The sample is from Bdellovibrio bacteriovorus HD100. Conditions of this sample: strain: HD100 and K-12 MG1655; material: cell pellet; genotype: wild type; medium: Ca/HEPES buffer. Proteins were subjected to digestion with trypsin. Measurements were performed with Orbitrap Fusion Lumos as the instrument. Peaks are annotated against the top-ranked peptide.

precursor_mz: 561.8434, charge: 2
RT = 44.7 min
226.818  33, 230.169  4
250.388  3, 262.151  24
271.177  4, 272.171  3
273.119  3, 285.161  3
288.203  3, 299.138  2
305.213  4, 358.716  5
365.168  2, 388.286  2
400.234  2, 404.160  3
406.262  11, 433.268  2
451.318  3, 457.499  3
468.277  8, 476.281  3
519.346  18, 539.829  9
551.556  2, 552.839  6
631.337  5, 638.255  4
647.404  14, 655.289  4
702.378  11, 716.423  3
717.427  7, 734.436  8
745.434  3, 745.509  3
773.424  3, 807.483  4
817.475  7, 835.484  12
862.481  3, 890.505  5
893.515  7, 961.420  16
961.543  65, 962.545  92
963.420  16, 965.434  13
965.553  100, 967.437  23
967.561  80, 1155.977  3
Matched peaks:
  288.203 y2
  476.281 y4
  717.427 y6
  406.262 b1
  519.346 b2
  647.404 b3
  734.436 b4
  835.484 b5
  271.177 y2-NH3
  716.423 b4-H2O
  817.475 b5-H2O
  552.839 p-H2O++
  305.213 tag ion
Suggested sequence: [TMTpro]-TIQSTLR
Est. probability: 0.90
Next best: n/a
Modified residues: a TMTpro tag on the N-terminus
Elemental formula: C42[13C]7H88N12[15N]2O15
Calculated monoisotopic mass: 1121.6729 Da
Explained intensity: 15%
Bond coverage: 5 of 6
Stretches of unproven order: L6-R7